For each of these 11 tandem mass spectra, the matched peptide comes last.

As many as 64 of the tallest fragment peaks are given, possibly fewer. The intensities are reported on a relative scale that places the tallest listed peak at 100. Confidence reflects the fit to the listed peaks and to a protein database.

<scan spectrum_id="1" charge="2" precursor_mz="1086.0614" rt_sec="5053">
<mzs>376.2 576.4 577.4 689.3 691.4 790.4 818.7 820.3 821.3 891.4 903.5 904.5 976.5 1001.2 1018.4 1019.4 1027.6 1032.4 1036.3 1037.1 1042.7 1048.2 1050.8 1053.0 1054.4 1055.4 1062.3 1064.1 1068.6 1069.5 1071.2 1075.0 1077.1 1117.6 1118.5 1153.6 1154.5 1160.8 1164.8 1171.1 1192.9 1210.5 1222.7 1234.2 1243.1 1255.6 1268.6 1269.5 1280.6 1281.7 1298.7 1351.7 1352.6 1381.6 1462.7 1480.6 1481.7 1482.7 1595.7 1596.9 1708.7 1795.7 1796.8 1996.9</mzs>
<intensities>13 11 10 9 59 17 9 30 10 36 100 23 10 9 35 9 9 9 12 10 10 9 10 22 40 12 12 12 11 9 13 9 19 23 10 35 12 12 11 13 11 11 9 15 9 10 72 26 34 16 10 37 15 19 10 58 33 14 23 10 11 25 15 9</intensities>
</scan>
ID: (+304.21)-ASIDEAYVDLTSAVQER
Confidence: confident
Labelled peaks:
376.2	b1
576.4	b3
689.3	y6
691.4	b4
790.4	y7
820.3	b5
821.3	b5 isotope
891.4	b6
903.5	y8
904.5	y8 isotope
1018.4	y9
1019.4	y9 isotope
1054.4	b7
1055.4	b7 isotope
1077.1	p-H2O²⁺
1117.6	y10
1118.5	y10 isotope
1153.6	b8
1154.5	b8 isotope
1268.6	b9
1269.5	b9 isotope
1280.6	y11
1281.7	y11 isotope
1351.7	y12
1352.6	y12 isotope
1381.6	b10
1462.7	y13-H2O
1480.6	y13
1481.7	y13 isotope
1595.7	y14
1708.7	y15
1795.7	y16
1796.8	y16 isotope
1996.9	b16

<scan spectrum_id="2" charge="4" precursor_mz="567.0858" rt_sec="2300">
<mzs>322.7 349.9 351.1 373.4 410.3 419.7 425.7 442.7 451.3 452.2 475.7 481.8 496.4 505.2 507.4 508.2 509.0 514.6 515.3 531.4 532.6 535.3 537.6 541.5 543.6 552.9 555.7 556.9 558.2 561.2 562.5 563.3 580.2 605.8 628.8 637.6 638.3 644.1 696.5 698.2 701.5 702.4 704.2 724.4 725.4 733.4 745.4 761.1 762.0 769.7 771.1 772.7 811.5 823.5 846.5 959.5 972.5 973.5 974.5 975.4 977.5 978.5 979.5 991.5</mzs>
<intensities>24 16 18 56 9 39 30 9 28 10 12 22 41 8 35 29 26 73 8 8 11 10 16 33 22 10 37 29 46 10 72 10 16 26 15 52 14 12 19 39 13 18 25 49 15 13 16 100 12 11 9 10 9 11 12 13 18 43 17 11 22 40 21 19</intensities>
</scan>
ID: (+304.21)-AMHTPK(+304.21)PAVSGEK(+304.21)
Confidence: confident
Labelled peaks:
322.7	b3²⁺
373.4	b4²⁺
451.3	y1
452.2	y1 isotope
496.4	y7²⁺
507.4	b2
541.5	y10³⁺
580.2	y2
637.6	y3 or b6²⁺
724.4	y4
725.4	y4 isotope
745.4	b4
761.1	y9²⁺
811.5	y10²⁺
823.5	y5
991.5	y7

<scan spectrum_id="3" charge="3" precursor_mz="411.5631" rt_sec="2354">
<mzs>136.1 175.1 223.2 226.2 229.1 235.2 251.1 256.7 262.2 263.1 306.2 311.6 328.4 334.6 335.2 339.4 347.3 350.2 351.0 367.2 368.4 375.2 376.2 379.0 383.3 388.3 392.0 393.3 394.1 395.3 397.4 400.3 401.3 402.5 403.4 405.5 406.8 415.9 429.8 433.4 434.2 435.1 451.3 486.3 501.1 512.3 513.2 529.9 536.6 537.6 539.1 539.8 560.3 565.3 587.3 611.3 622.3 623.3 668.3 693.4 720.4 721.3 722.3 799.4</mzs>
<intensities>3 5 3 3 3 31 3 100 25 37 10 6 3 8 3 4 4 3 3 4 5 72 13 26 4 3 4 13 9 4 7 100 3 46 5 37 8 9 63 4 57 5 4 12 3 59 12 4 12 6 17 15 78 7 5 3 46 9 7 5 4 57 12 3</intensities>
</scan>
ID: (+304.21)-EMGVHISR
Confidence: confident
Labelled peaks:
175.1	y1
256.7	y4²⁺
262.2	y2
306.2	y5²⁺
375.2	y3
376.2	y3 isotope
400.3	y7²⁺
405.5	p-H2O³⁺
429.8	b5²⁺
434.2	b1
435.1	b1 isotope
486.3	b6²⁺
512.3	y4
513.2	y4 isotope
529.9	b7²⁺
565.3	b2
611.3	y5
622.3	b3
623.3	b3 isotope
668.3	y6
721.3	b4
722.3	b4 isotope
799.4	y7

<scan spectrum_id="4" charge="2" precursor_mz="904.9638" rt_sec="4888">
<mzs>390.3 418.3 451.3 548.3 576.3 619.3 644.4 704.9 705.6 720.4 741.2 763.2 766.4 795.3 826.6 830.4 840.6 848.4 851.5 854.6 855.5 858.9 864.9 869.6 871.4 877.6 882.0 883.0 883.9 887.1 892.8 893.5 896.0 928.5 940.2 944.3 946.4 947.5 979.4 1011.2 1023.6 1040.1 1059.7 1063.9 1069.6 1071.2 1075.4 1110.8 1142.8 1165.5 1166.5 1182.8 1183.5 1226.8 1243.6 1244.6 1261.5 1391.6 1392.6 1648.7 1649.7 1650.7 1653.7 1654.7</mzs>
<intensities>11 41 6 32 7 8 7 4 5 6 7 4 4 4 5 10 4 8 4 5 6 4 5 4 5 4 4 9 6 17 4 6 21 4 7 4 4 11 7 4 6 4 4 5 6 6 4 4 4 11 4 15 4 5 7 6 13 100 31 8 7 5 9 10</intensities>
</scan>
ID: (+304.21)-LPEGEALQC(+45.99)LTER
Confidence: fairly confident
Labelled peaks:
390.3	a1
418.3	b1
644.4	b3
795.3	y6
830.4	b5
896.0	p-H2O²⁺
979.4	y8
1142.8	b8
1165.5	y10
1166.5	y10 isotope
1391.6	y12
1392.6	y12 isotope

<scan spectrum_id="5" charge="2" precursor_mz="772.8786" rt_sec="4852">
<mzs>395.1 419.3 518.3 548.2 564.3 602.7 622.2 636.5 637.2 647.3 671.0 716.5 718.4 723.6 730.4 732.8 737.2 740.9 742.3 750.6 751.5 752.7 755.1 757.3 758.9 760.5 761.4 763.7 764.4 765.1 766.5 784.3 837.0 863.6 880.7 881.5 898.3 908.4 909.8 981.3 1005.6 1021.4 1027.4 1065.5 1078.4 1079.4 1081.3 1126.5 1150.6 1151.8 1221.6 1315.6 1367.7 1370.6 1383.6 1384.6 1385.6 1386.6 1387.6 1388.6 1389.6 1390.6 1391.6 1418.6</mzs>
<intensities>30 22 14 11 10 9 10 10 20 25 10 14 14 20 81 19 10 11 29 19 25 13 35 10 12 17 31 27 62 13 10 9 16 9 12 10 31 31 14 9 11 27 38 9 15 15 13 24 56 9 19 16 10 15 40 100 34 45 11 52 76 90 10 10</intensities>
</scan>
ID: (+304.21)-NVENFLEAC(+45.99)R
Confidence: confident
Labelled peaks:
395.1	y3
419.3	b1
518.3	b2
637.2	y5
647.3	b3
761.4	b4
763.7	p-H2O²⁺
784.3	y6
898.3	y7
908.4	b5
1021.4	b6
1027.4	y8
1126.5	y9
1150.6	b7
1151.8	b7 isotope
1221.6	b8
1370.6	b9

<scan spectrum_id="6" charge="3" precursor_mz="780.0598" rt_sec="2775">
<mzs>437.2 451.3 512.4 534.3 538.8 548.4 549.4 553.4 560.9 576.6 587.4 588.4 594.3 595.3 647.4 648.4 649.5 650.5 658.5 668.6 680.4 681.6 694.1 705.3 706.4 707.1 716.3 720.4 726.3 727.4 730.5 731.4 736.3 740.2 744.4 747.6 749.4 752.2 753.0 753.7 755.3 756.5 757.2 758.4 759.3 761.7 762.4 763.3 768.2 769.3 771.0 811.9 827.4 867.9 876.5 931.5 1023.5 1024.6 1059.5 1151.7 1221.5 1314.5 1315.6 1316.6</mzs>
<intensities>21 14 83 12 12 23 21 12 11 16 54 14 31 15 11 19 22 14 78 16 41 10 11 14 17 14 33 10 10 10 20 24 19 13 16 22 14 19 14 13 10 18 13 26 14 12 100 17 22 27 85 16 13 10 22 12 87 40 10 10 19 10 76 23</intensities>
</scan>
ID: (+304.21)-GAGSAGPEQQQPPLEPDAER
Confidence: fairly confident
Labelled peaks:
512.4	y9²⁺
576.6	y10²⁺
587.4	y5
588.4	y5 isotope
594.3	b10²⁺
648.4	b5
649.5	b11-H2O²⁺
658.5	b11²⁺
705.3	b6
707.1	b12²⁺
716.3	y6
755.3	b13²⁺
811.9	b14²⁺
876.5	b15²⁺
931.5	b8
1023.5	y9
1024.6	y9 isotope
1059.5	b9
1151.7	y10
1315.6	b11
1316.6	b11 isotope

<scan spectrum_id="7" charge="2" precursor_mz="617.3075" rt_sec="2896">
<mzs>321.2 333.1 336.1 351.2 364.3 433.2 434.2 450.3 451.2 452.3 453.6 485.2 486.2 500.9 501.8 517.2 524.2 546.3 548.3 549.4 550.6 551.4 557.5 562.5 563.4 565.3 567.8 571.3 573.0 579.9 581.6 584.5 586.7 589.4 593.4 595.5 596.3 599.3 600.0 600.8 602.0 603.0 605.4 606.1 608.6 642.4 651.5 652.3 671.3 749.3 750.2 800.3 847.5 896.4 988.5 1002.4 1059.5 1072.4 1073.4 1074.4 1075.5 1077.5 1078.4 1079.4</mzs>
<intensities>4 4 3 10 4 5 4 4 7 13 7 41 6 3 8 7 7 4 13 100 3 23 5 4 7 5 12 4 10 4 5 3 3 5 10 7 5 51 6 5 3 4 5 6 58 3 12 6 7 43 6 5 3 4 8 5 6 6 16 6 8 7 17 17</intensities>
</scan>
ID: (+304.21)-EEADFYR
Confidence: fairly confident
Labelled peaks:
321.2	y2-NH3
485.2	y3
486.2	y3 isotope
563.4	b2
608.6	p-H2O²⁺
671.3	y5
749.3	b4
750.2	b4 isotope
800.3	y6
896.4	b5
1059.5	b6

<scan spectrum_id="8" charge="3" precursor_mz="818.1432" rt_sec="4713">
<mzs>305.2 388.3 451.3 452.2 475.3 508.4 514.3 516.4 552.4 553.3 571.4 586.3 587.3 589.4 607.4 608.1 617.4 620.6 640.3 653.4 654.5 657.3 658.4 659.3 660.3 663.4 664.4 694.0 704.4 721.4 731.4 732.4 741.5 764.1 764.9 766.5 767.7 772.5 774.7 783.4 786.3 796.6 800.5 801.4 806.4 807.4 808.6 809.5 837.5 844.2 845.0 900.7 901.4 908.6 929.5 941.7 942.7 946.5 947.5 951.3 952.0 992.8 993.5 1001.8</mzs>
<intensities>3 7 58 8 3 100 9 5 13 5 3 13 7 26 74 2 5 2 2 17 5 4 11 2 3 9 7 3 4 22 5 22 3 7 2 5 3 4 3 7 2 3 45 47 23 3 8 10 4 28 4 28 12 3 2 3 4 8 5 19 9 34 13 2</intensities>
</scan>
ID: (+304.21)-GIPSTSVPTLESAAAITTK(+304.21)
Confidence: fairly confident
Labelled peaks:
451.3	y1
452.2	y1 isotope
475.3	b2
552.4	y2
553.3	y2 isotope
589.4	y9-H2O²⁺
653.4	y3
654.5	y3 isotope
732.4	a5
766.5	y4
808.6	b14²⁺
837.5	y5
844.2	b15²⁺
900.7	b16²⁺
908.6	y6
946.5	b7
947.5	b7 isotope
951.3	b17²⁺
992.8	b18-H2O²⁺

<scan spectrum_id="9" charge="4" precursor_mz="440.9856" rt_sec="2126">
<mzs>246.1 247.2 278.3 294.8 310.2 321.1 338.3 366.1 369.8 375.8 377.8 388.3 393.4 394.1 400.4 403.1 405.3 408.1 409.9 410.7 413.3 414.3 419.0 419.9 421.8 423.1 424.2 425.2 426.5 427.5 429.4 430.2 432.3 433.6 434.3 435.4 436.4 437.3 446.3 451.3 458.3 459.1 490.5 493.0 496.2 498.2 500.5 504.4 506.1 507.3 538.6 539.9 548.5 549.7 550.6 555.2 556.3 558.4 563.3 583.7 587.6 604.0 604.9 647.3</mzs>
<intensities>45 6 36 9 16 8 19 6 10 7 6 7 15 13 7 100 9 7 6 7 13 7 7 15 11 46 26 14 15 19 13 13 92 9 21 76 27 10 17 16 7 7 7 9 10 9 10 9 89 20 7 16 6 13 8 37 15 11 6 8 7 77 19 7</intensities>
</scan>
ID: (+304.21)-MPIHSHAQPPDAR
Confidence: fairly confident
Labelled peaks:
246.1	y2
278.3	y5²⁺
377.8	y7²⁺
403.1	b8³⁺
435.4	b9³⁺
446.3	y8²⁺
458.3	y4
504.4	b6²⁺
506.1	b11³⁺
539.9	b7²⁺
555.2	y5
556.3	y5 isotope
558.4	y10²⁺
604.0	b8²⁺

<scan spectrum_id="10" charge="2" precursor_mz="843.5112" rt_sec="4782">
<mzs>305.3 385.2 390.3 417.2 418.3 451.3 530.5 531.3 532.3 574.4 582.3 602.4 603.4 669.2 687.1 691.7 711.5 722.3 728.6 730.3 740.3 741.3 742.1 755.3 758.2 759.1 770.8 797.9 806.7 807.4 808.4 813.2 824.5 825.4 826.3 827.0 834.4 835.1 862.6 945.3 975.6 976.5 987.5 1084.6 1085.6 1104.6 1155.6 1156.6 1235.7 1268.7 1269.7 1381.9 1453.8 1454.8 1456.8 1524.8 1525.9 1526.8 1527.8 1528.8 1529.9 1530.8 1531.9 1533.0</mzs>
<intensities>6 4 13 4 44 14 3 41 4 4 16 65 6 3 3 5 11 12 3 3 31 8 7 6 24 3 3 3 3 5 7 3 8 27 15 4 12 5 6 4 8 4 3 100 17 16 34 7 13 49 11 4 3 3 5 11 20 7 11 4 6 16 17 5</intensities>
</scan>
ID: (+304.21)-ILAPYLEMK(+304.21)
Confidence: confident
Labelled peaks:
390.3	a1
418.3	b1
451.3	y1
531.3	b2
532.3	b2 isotope
574.4	a3
582.3	y2
602.4	b3
603.4	b3 isotope
711.5	y3
807.4	y4-NH3
824.5	y4
834.4	p-H2O²⁺
862.6	b5
975.6	b6
976.5	b6 isotope
987.5	y5
1084.6	y6
1085.6	y6 isotope
1104.6	b7
1155.6	y7
1156.6	y7 isotope
1235.7	b8
1268.7	y8
1269.7	y8 isotope

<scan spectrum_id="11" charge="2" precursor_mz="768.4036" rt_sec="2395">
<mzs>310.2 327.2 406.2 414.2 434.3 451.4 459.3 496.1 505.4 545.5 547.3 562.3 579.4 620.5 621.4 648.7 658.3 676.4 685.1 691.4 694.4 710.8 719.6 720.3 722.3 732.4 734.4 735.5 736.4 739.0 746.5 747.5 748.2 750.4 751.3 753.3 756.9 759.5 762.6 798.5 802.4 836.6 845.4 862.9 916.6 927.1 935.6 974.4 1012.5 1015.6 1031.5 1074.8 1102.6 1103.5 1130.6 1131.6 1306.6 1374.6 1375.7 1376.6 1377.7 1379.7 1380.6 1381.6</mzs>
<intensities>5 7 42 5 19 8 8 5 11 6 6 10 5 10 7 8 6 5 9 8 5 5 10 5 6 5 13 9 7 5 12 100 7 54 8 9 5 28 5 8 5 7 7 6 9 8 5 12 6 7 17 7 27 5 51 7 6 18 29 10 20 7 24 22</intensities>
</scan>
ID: (+304.21)-EAGPSVAVDSSGR
Confidence: confident
Labelled peaks:
406.2	y4
434.3	b1
505.4	b2
562.3	b3
620.5	y6
691.4	y7
746.5	b5
759.5	p-H2O²⁺
845.4	b6
916.6	b7
974.4	y10
1015.6	b8
1031.5	y11
1102.6	y12
1103.5	y12 isotope
1130.6	b9
1131.6	b9 isotope

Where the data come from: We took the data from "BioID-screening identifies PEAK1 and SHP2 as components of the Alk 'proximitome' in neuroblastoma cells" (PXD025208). The biological material was derived from Homo sapiens. Recorded for this sample: strain: neuroblastoma cell line expressing inducible ALK-BirA*; material: cells; extract: streptavidin pull-down of biotinylated proteins. Protein cleavage by trypsin. Setup: Orbitrap Fusion Lumos, CID. Low-resolution MS/MS; allow 0.5 m/z on fragment masses.